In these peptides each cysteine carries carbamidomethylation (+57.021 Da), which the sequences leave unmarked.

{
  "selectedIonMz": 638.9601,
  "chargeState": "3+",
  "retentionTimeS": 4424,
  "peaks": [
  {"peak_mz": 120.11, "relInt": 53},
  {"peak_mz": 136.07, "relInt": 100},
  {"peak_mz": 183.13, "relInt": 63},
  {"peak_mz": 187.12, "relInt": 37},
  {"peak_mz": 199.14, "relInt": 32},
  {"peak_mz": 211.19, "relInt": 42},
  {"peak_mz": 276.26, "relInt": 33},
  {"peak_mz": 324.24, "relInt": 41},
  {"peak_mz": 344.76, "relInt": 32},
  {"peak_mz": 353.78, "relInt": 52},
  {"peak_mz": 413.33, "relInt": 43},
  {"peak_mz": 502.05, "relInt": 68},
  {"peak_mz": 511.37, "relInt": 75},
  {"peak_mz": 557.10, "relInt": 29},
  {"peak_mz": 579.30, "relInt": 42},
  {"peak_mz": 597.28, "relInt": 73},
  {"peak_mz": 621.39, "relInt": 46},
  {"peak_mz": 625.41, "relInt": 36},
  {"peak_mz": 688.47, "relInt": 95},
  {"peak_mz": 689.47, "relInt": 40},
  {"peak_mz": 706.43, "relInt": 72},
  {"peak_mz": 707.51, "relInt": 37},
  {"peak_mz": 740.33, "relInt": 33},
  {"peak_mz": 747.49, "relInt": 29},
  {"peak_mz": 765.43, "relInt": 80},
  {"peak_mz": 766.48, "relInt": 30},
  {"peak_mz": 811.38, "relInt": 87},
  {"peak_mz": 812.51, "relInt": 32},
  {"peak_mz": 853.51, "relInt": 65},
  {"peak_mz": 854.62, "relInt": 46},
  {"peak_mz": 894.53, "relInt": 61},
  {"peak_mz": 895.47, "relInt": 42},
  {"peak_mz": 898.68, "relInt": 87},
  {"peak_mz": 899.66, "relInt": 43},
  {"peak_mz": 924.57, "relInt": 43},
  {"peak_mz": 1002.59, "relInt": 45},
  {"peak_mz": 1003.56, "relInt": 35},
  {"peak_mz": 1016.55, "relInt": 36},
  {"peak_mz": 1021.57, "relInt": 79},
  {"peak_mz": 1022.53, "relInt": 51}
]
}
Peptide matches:
1. HWWSPAEPLADYADEK (prob. 0.99)
Formula: C89H119N21O27 | Monoisotopic mass: 1913.8584 Da | Taxon: Toxoplasma gondii | Precursor neutral mass: 1913.858 Da | Order not shown by the fragments: H1-W2, W3-S4, P5-A6, Y12-D14, E15-K16
Annotated peaks: imm Y (136.07) | y2 (276.26) | b2 (324.24) | y9^2 (511.37) | b4-H2O or b10-H2O^2 (579.30) | b4 (597.28) | y5 (625.41) | y6 (740.33) | b6-H2O (747.49) | b6 (765.43) | b6 isotope (766.48) | y7 (811.38) | y7 isotope (812.51) | b7 (894.53) | b7 isotope (895.47) | y8 (924.57) | y9 (1021.57) | y9 isotope (1022.53)

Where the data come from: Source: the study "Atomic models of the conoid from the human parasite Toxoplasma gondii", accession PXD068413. The origin of the sample is Toxoplasma gondii. Proteolysis was carried out with trypsin. Mass spectrometer used: Orbitrap Eclipse. Low-resolution MS/MS; allow 0.5 m/z on fragment masses.